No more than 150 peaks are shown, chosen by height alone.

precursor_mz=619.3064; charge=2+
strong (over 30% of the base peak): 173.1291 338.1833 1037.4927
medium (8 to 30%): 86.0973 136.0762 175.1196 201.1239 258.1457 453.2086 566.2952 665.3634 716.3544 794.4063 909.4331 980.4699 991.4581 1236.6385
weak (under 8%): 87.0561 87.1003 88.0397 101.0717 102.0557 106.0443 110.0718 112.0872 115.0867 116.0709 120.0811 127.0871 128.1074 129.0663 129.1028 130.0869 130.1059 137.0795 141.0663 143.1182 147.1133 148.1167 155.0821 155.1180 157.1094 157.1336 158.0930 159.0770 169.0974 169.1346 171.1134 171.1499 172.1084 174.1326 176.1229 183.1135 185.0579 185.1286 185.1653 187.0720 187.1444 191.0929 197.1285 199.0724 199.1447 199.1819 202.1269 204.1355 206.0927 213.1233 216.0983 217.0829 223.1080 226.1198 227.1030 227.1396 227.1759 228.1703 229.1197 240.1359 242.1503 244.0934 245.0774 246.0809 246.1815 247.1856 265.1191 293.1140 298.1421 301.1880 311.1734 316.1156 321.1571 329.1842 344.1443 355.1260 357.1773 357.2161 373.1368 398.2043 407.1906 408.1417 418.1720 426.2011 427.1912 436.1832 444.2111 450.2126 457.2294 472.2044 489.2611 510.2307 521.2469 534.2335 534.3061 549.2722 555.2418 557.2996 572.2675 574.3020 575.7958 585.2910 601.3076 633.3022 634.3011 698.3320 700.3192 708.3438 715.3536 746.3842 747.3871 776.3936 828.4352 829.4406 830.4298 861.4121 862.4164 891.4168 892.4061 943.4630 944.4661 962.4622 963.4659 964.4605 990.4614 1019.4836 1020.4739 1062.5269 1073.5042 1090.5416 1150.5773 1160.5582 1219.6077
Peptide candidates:
* SLGADEVIDYR [confident, 99%]
Mods: none; Monoisotopic mass: 1236.5986 Da; Intensity explained: 78%; Bonds covered: 10 of 10; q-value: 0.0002; Protein's organism: Streptomyces rimosus; Observed mass: 1236.598 Da; Residues the ladder does not order: none
Assignments: a2 (173.1291), y9 (1037.4927), y2 (338.1833), b2 (201.1239), y7 (909.4331), b3 (258.1457), immonium L/I (86.0973), y6 (794.4063), y4 (566.2952), y5 (665.3634), immonium Y (136.0762), y1 (175.1196), y8 (980.4699), y3 (453.2086), internal-DE (245.0774), a2+i (174.1326), internal-GAD (244.0934), internal-GA (129.0663), internal-DEV (344.1443), immonium E (102.0557), internal-GA-CO (101.0717), y6-H2O (776.3936), internal-LG (171.1134), internal-GADE (373.1368), b5 (444.2111), b5-H2O (426.2011), a4 (301.1880), y2-NH3 (321.1571), internal-EV (229.1197), b4 (329.1842), immonium Y+i (137.0795), b2+i (202.1269), internal-DE-CO (217.0829), y1-NH3 (158.0930), y3-NH3 (436.1832), b3-H2O (240.1359), internal-ADE (316.1156), y9-NH3 (1020.4739), internal-AD (187.0720), y4-NH3 (549.2722), immonium L/I+i (87.1003), b6-H2O (555.2418), immonium R-NH3 (112.0872), b4-H2O (311.1734), internal-LGA (242.1503), y9-H2O (1019.4836), b2-H2O (183.1135), internal-LGAD (357.1773), immonium D (88.0397), internal-DE+i (246.0809), internal-LG-CO (143.1182), y1+i (176.1229), internal-DEVI (457.2294), y1-H2O (157.1094), internal-AD-CO (159.0770), y7-NH3 (892.4061), y7-H2O (891.4168), y10(2+) (575.7958), y8-H2O (962.4622), y10 (1150.5773)

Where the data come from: Sample origin: Streptomyces rimosus subsp. rimosus. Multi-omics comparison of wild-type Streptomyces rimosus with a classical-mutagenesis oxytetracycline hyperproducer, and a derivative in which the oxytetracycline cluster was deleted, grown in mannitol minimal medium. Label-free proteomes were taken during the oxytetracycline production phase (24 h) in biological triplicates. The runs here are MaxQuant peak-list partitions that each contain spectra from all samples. The sample: material: cells. Digestion: trypsin. Source instrument: Q Exactive HF. Peaks come from MaxQuant's processed lists, in which most multiply charged fragments are given as 1+.